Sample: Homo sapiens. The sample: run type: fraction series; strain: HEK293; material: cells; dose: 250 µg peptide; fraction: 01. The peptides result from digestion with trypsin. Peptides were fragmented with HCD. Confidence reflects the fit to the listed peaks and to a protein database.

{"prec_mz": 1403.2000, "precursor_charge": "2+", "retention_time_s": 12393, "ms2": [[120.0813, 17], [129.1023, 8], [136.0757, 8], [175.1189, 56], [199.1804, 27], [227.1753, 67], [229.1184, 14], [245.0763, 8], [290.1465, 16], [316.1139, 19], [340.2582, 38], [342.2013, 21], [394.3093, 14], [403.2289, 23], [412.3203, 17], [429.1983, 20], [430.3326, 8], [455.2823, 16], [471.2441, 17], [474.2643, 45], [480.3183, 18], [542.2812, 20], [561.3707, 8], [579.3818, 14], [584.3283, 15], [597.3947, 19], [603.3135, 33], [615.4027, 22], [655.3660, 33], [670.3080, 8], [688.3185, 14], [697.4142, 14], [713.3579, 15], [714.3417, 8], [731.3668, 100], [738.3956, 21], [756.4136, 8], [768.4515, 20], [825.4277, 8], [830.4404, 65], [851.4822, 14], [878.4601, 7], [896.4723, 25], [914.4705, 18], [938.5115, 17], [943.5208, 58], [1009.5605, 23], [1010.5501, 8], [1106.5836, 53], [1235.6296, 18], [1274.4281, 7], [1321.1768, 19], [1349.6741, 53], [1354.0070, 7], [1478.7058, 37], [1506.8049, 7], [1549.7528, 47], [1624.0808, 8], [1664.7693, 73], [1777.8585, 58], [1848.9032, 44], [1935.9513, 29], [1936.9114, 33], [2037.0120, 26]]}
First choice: ILLLDEATSALDAENEYLVQEALDR via the M+1 peak (prob. 90%)
Mods: none; Chemical formula: C122H198N30O45; Monoisotopic mass: 2803.4127 Da; Intensity explained: 72%; Taxon: Homo sapiens; Order taken from the database: L4-E6
Peak identities: 136.08: immonium Y, 175.12: y1+, 199.18: a2+, 227.18: b2+, 229.12: int. LD, 245.08: int. DE, 290.15: y2+, 316.11: int. DEA, 340.26: b3+, 342.20: int. LLD, 403.23: y3+, 429.20: int. LDEA, 471.24: int. LLDE, 474.26: y4+, 603.31: y5+, 697.41: b6+, 713.36: y6-H2O+, 714.34: y6-NH3+, 731.37: y6+, 768.45: b7+, 830.44: y7+, 851.48: b8-H2O+, 938.51: b9-H2O+, 943.52: y8+, 1009.56: b10-H2O+, 1106.58: y9+, 1235.63: y10+, 1349.67: y11+, 1478.71: y12+, 1549.75: y13+, 1664.77: y14+, 1777.86: y15+, 1848.90: y16+, 1935.95: y17+